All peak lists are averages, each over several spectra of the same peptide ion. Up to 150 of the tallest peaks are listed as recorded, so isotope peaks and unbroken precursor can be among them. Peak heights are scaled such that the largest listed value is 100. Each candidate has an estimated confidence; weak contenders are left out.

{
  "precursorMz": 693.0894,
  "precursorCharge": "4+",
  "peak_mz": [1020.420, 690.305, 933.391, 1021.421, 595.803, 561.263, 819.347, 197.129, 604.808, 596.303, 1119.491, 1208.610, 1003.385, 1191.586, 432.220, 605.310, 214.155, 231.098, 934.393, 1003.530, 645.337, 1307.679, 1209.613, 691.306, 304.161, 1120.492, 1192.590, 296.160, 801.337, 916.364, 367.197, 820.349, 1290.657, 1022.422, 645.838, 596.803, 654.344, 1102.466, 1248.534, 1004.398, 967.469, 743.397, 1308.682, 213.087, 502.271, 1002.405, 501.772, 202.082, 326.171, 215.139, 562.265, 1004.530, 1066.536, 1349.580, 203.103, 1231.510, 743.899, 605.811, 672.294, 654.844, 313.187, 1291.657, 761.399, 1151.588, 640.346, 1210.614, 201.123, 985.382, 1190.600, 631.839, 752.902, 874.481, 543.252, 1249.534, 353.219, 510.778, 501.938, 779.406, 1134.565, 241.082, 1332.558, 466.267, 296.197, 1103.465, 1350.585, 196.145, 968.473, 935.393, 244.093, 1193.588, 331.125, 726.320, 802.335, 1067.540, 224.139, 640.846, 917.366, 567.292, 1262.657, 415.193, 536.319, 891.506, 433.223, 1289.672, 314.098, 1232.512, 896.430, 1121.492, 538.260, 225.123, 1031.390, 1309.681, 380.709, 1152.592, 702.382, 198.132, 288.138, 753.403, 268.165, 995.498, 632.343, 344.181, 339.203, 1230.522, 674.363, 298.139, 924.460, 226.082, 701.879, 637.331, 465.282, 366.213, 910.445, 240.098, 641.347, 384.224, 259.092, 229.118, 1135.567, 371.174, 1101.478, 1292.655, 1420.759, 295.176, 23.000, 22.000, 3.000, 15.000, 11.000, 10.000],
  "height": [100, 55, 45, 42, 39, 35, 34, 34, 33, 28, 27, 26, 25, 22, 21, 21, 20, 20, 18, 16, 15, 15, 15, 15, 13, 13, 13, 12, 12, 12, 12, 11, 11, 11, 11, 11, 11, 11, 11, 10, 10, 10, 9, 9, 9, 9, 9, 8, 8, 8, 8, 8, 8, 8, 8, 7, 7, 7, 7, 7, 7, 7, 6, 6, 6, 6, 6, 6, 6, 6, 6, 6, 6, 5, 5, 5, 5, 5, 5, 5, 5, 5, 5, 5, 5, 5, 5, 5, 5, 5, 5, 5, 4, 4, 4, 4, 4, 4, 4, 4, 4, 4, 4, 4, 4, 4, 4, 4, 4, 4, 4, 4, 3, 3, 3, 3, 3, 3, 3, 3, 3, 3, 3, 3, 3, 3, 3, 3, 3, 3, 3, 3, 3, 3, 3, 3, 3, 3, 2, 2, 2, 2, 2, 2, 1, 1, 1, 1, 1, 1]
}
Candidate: QLAAVAHSLEMGVLTEVSNEEEQER
ID confidence: 99%
Modified residues: none | Calculated mass: 2768.3287 Da | Order not fixed by the main ion series: Q1-A3, V5-L9, E24-R25
Fragment assignments:
197.129	int(LT-H2O)
198.132	int(LT-H2O) iso1
201.123	int(SL)
202.082	int(SN)
203.103	int(TE-CO)
213.087	int(TE-H2O)
214.155	a2
215.139	int(LT)
224.139	b2-H2O
225.123	b2-NH3
226.082	int(NE-H2O)
229.118	int(EV)
231.098	int(TE)
241.082	int(EE-H2O)
244.093	int(NE)
259.092	int(EE)
288.138	int(MGV)
295.176	b3-H2O
296.160	b3-NH3
304.161	y2
313.187	b3
326.171	int(LTE-H2O)
331.125	int(SNE)
344.181	int(LTE)
366.213	b4-H2O
367.197	b4-NH3
380.709	b8-H2O 2+
384.224	b4
415.193	y3-NH3
432.220	y3
433.223	y3 iso1
465.282	b5-H2O
466.267	b5-NH3
501.772	b10-H2O 2+
502.271	b10-H2O 2+ iso1
510.778	b10 2+
536.319	b6-H2O
543.252	y4-H2O
561.263	y4
562.265	y4 iso1
567.292	b11-H2O 2+
595.803	b12-H2O 2+
596.303	b12-H2O 2+ iso1
596.803	b12-H2O 2+ iso2
604.808	b12 2+
605.310	b12 2+ iso1
605.811	b12 2+ iso2
645.337	b13-H2O 2+
645.838	b13-H2O 2+ iso1
654.344	b13 2+
654.844	b13 2+ iso1
672.294	y5-H2O
674.363	b7-NH3
690.305	y5
691.306	y5 iso1
701.879	b14-H2O 2+
702.382	b14-H2O 2+ iso1
752.902	b15-NH3 2+
753.403	b15-NH3 2+ iso1
801.337	y6-H2O
802.335	y6-H2O iso1
819.347	y6
820.349	y6 iso1
874.481	b9-NH3
891.506	b9
916.364	y7-NH3
917.366	y7-NH3 iso1
933.391	y7
934.393	y7 iso1
935.393	y7 iso2
1002.405	y8-H2O
1003.530	b10-NH3
1004.530	b10-NH3 iso1
1020.420	y8
1021.421	y8 iso1
1022.422	y8 iso2
1101.478	y9-H2O
1102.466	y9-NH3
1103.465	y9-NH3 iso1
1119.491	y9
1120.492	y9 iso1
1121.492	y9 iso2
1134.565	b11-NH3
1135.567	b11-NH3 iso1
1151.588	b11
1152.592	b11 iso1
1190.600	b12-H2O
1191.586	b12-NH3
1192.590	b12-NH3 iso1
1193.588	b12-NH3 iso2
1208.610	b12
1209.613	b12 iso1
1210.614	b12 iso2
1230.522	y10-H2O
1231.510	y10-NH3
1232.512	y10-NH3 iso1
1248.534	y10
1249.534	y10 iso1
1289.672	b13-H2O
1290.657	b13-NH3
1291.657	b13-NH3 iso1
1292.655	b13-NH3 iso2
1307.679	b13
1308.682	b13 iso1
1309.681	b13 iso2
1332.558	y11-NH3
1349.580	y11
1350.585	y11 iso1
1420.759	b14

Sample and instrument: Organism: Escherichia coli. Peptide fragmentation: HCD.